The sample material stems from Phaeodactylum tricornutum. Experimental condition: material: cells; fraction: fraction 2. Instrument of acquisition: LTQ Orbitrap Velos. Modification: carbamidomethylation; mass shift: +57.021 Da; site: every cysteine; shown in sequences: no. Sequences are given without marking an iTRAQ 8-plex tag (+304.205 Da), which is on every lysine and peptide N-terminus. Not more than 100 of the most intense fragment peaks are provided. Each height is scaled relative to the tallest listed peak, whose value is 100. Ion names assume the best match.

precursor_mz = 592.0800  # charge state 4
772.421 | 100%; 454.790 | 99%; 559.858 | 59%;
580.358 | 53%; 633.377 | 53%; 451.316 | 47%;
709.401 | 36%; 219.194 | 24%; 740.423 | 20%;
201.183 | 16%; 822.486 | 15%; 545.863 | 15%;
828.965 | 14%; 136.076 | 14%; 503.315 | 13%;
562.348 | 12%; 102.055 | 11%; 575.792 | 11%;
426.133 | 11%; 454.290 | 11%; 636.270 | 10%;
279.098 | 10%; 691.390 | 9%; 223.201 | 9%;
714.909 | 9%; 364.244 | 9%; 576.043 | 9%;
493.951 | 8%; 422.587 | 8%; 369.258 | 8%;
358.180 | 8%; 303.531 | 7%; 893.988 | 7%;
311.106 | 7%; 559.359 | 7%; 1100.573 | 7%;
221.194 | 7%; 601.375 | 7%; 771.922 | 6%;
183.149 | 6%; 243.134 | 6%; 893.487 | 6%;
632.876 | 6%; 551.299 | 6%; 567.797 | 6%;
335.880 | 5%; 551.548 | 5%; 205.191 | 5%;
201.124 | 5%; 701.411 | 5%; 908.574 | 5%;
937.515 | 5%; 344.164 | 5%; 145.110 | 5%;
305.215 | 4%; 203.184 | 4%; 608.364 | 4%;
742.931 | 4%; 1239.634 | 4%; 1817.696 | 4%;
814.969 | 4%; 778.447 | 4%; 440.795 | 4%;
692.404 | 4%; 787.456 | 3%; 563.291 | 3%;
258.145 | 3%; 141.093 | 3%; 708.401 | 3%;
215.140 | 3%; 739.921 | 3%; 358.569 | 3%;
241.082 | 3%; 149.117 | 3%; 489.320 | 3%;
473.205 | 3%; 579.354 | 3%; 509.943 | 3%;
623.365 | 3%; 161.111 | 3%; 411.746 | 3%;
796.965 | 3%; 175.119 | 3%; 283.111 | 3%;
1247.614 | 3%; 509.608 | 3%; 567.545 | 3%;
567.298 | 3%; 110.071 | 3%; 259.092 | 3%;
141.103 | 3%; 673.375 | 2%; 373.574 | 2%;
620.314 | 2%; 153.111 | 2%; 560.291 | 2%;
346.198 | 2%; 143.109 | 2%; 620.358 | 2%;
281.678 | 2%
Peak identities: imm(E) = 102.06 | imm(Y) = 136.08 | int(LE-CO) = 215.14 | int(EE-H2O) = 241.08 | int(LE) = 243.13 | int(EE) = 259.09 | int(YD) = 279.10 | y2-H2O++ = 281.68 | int(M[+15.9949]Y-CO) = 283.11 | intact tag = 305.22 | int(M[+15.9949]Y) = 311.11 | y3-H2O++ = 346.20 | int(PIM[+15.9949]) = 358.18 | b1++ = 369.26 | y4++ = 411.75 | int(M[+15.9949]YD) = 426.13 | y1 = 451.32 | b3++ = 454.79 | b4++ = 503.32 | b5++ = 559.86 | y2-H2O = 562.35 | y2 = 580.36 | b6++ = 633.38 | int(PIM[+15.9949]YD) = 636.27 | y3-H2O = 691.39 | y3-H2O iso1 = 692.40 | y3 = 709.40 | b7++ = 714.91 | b8++ = 772.42 | y4 = 822.49 | b9++ = 828.97 | b10++ = 893.49 | b10++ iso1 = 893.99 | b3 = 908.57 | y5 = 937.52 | y6 = 1100.57 | y7 = 1247.61
Suggested sequence: KGNPIM[+15.9949]YDLEEK
Confidence: 0.99
Lower-ranked matches: none close
Modified residues: oxidation on M6; Elemental formula: C84[13C]21H173N24[15N]3O31S; Calculated monoisotopic mass: 2364.3127 Da; Explained intensity: 66%; Bond coverage: 10 of 11; Observed mass: 2364.291 Da; Stretches of unproven order: G2-N3